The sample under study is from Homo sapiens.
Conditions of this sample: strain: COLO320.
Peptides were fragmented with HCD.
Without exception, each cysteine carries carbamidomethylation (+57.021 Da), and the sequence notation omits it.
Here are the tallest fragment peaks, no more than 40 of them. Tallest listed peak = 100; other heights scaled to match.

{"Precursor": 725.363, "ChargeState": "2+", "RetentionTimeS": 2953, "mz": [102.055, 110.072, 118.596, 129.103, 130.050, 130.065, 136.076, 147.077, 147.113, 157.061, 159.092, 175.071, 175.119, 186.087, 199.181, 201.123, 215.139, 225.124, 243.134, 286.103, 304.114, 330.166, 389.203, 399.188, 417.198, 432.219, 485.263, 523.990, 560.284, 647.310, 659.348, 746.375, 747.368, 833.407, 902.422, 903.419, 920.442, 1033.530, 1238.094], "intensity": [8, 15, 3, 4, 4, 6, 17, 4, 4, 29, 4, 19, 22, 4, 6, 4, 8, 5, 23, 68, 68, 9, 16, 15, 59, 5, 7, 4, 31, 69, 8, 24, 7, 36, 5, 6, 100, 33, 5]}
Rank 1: SSELISSVSQQER (0.99)
Modifications: none | Calculated monoisotopic mass: 1448.7107 Da | Cleavages seen: 10 of 12 | Organism: Homo sapiens | Measured neutral mass: 1448.711 Da | Residues whose order the peaks leave open: Q11-E12
Peak labels: [(175.119, "y1 +R"), (432.219, "y3 +QE"), (560.284, "y4 +Q"), (647.310, "y5 +S"), (746.375, "y6 +V"), (833.407, "y7 +S"), (920.442, "y8 +S"), (1033.530, "y9 +I"), (175.071, "b2 +SS"), (304.114, "b3 +E"), (417.198, "b4 +L"), (902.422, "y8-H2O"), (903.419, "y8-NH3"), (157.061, "b2-H2O"), (286.103, "b3-H2O"), (399.188, "b4-H2O"), (147.077, "a2"), (389.203, "a4"), (201.123, "int(IS)"), (215.139, "int(EL-CO)"), (225.124, "int(EL-H2O)"), (243.134, "int(EL)"), (330.166, "int(SEL)"), (102.055, "imm. E")]